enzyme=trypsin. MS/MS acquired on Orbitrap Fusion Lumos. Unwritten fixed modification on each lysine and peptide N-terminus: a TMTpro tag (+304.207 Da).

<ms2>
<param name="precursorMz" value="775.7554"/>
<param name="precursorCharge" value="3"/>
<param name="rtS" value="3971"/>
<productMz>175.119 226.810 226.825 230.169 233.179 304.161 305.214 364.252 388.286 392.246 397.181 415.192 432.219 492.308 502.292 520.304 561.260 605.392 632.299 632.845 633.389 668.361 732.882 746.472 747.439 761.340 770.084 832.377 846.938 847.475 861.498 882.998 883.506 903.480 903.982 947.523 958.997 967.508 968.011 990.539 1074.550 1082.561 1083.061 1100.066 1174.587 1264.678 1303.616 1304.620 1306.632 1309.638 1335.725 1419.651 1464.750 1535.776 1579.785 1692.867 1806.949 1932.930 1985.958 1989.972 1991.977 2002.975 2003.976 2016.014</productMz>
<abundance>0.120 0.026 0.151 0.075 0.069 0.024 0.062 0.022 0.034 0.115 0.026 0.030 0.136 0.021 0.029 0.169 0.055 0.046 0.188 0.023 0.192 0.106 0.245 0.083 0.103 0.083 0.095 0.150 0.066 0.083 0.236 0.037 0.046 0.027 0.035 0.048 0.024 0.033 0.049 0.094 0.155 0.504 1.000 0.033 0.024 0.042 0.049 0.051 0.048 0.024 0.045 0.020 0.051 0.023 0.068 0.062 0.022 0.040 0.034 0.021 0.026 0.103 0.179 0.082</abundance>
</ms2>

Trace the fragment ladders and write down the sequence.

The precursor's neutral mass is 2324.244 Da, given m/z 775.7554 and charge 3+.

Start at 19.018 (water plus a proton) and follow the y series from the C-terminus:
y1 175.119: +156.101 = R
y2 304.161: +129.042 = E
y3 432.219: +128.058 = Q
y4 561.260: +129.041 = E
y5 632.299: +71.039 = A
y6 761.340: +129.041 = E
y7 832.377: +71.037 = A
y8 1264.678: +432.301 = K(+304.21)
y9 1335.725: +71.047 = A
y10 1464.750: +129.025 = E
y11 1579.785: +115.035 = D
y12 1692.867: +113.082 = L/I
Subtracting the last y ion from MH+: 632.38 = a gap of unknown composition

The b ladder begins at 1.007 (a proton) and is read from the N-terminus:
b1 392.246: +391.239 = S with the terminal +304.21
b2 520.304: +128.058 = Q
b3 633.389: +113.085 = L/I
b4 746.472: +113.083 = L/I
b5 861.498: +115.026 = D
b6 990.539: +129.041 = E

Result: SQILDEAKAEAEQER, 2324.247 Da (calculated). The steps do not tell L from I, so the letters chosen there are not shown by the ladders.

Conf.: high, 99%
Annotation:
m/z 732.882: y10++
m/z 861.498: b5
m/z 633.389: b3
m/z 632.299: y5
m/z 520.304: b2
m/z 832.377: y7
m/z 432.219: y3
m/z 175.119: y1
m/z 392.246: b1
m/z 668.361: y9++
m/z 747.439: b8++
m/z 770.084: parent-NH3+++
m/z 990.539: b6
m/z 746.472: b4
m/z 761.340: y6
m/z 847.475: b10++
m/z 1579.785: y11
m/z 846.938: y12++
m/z 1692.867: y12
m/z 305.214: tag ion
m/z 561.260: y4
m/z 1464.750: y10
m/z 968.011: y14++ iso1
m/z 947.523: b12++
m/z 605.392: a3
m/z 883.506: b11++ iso1
m/z 1335.725: y9
m/z 1264.678: y8
m/z 882.998: b11++
m/z 903.982: y13++ iso1
m/z 967.508: y14++
m/z 415.192: y3-NH3
m/z 502.292: b2-H2O
m/z 903.480: y13++
m/z 958.997: y14-NH3++
m/z 304.161: y2
m/z 632.845: y8++
m/z 364.252: a1
m/z 492.308: a2